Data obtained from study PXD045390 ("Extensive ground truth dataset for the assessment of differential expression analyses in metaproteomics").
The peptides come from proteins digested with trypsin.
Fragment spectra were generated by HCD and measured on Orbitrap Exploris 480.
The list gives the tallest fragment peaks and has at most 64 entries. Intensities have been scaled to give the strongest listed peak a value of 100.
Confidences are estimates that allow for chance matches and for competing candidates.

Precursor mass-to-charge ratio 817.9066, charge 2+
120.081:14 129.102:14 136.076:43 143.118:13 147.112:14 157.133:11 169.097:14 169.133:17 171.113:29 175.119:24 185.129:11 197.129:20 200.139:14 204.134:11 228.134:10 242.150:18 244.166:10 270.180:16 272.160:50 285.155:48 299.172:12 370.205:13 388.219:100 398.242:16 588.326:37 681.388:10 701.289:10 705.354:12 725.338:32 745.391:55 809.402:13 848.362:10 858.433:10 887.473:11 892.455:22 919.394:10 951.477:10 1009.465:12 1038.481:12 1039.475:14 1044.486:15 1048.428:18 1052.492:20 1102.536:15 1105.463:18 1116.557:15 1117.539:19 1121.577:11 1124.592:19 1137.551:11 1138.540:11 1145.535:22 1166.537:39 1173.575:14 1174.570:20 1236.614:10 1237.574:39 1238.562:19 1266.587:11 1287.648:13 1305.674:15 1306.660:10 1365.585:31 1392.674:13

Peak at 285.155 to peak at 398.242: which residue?
Spacing 113.087 -> leucine or isoleucine (L/I), residue mass 113.084.

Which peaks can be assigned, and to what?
[(147.112, "y1 +K"), (204.134, "y2 +G"), (388.219, "y4 +PS"), (745.391, "y7 +PM[Oxidation]I"), (892.455, "y8 +F"), (1052.492, "y9 +C[Carbamidomethyl]"), (1166.537, "y10 +N"), (1237.574, "y11 +A"), (171.113, "b2 +VA"), (285.155, "b3 +N"), (398.242, "b4 +L"), (129.102, "y1-18"), (370.205, "y4-18"), (1102.536, "y10-64"), (1173.575, "y11-64"), (725.338, "b7-18"), (143.118, "a2"), (809.402, "parent-17^2"), (299.172, "internal-ANL"), (120.081, "imm(F)"), (1174.570, "y11-64+i")]

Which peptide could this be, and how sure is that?
VANLANC[Carbamidomethyl]FPM[Oxidation]IPSGK (0.99)
Apparently also in the isolation window: GYHDEVFAEGPYPVG [z=2] - y3 272.160, b6 701.289, b7 848.362, b8 919.394, b10 1105.463